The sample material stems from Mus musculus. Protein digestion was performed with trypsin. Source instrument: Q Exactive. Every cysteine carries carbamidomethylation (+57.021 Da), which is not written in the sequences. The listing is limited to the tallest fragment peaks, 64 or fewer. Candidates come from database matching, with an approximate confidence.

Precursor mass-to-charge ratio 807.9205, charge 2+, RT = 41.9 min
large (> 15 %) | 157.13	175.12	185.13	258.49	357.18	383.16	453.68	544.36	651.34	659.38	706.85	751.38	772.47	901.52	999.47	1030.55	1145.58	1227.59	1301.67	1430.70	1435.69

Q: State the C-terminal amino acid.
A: Arginine, written R.

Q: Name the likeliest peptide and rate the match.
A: IAEK(+27.99)DEEIDQLKR [probable, 90%]

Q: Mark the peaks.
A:
175.12  y(1)
544.36  y(4)
659.38  y(5)
772.47  y(6)
901.52  y(7)
1030.55  y(8)
1145.58  y(9)
1301.67  y(10)
651.34  y(10)++
1430.70  y(11)
751.38  y(12)++
185.13  b(2)
706.85  y(11)-H2O++
157.13  a(2)
357.18  int. AEK(+27.99)

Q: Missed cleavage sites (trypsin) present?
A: 1 in total, after K12.